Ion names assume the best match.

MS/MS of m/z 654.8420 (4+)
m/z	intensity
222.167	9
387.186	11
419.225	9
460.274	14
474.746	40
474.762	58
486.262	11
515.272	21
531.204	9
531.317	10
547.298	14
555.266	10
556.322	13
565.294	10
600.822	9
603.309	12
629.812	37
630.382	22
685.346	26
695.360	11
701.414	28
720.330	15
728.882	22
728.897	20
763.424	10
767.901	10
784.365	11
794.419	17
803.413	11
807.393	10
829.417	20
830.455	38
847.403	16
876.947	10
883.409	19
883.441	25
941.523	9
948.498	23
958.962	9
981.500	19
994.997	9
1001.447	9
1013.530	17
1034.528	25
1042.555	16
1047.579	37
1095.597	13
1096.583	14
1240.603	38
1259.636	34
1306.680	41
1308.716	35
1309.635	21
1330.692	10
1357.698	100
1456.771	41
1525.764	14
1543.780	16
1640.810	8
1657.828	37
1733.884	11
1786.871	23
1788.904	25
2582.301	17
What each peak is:
y4 460.274
y5 +A 531.317
y6 +V 630.382
y7 +A 701.414
y8 +E 830.455
y12 1259.636
b5 685.346
b8 +PIF 1042.555
b9(2+) +S 565.294
b10(2+) +E 629.812
b11 +V 1357.698
b12 +V 1456.771
b12(2+) 728.882
b12(3+) 486.262
b13 +S 1543.780
b13(3+) 515.272
b15 +DQ 1786.871
b10-H2O 1240.603
b13-H2O 1525.764
b14-H2O 1640.810
b18-H2O(2+) 1034.528
Plausible peptides:
#1 VYREHPIFSEVVSDQEAVAALEK, 0.99
Elemental formula: C117H182N30O38; Precursor mass error: +6.0 ppm; Protein's organism: Bos taurus

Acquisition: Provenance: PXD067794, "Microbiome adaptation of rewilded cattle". The sample is from Bos taurus. Conditions of this sample: material: feces; setting: rewilded free-ranging herd, forest and coastal foraging; extract: microbial cell protein, in-gel tryptic digest. The sample was digested using trypsin. The instrument used was timsTOF Pro.